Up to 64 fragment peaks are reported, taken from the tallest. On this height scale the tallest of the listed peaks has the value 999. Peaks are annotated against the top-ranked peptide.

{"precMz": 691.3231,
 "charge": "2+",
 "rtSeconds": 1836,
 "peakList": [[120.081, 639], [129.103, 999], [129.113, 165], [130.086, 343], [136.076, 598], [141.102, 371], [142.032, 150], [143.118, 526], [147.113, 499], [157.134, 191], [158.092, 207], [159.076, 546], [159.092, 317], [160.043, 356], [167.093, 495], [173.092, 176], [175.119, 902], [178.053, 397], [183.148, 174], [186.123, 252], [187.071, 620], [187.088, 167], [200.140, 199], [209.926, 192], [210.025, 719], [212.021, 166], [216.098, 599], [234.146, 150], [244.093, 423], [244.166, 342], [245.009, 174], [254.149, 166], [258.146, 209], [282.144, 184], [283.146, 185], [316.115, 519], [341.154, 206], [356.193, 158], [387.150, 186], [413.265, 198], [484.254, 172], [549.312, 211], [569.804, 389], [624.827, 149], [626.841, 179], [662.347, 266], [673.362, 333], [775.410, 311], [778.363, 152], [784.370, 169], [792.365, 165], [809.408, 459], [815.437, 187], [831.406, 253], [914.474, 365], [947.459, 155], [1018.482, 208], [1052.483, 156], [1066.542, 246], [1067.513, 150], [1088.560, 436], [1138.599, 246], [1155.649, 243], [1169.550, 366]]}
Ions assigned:
147.113: y1 +K
234.146: y2 +S
662.347: y5 +NE[+57.0215]K
809.408: y6 +F
1066.542: y8 +AW
187.071: b2 +DA
316.115: b3 +E
387.150: b4 +A
129.103: y1-H2O
130.086: y1-NH3
159.076: a2
120.081: immonium F
159.092: immonium W
Call: DAEAWFNE[+57.0215]KSK
Assignment confidence: 55%
Runners-up: DAEAWFNEK[+57.0215]SK [15%]
The fragments leave the site open.
Observed mass: 1380.632 Da

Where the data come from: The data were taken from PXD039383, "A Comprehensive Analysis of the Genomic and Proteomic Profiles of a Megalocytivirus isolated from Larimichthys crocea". Sample species: Megalocytivirus sp. Genome sequencing and label-free proteomics of a megalocytivirus strain isolated from large yellow croaker, aimed at cataloguing the viral proteins. One run analyses the supernatant of virus-infected MFF-1 cells and one analyses sucrose-gradient purified virions. Lysis in urea/SDS buffer, reduction with DTT, alkylation with iodoacetamide, acetone precipitation, trypsin digestion, C18 desalting; nanoLC C18 with Q Exactive HF, data-dependent acquisition, m/z 350-1500. Recorded for this sample: strain: FD201807; material: purified virions; genome: OQ475017. For digestion, trypsin was used. MS2 spectra: HCD, acquired on Q Exactive HF.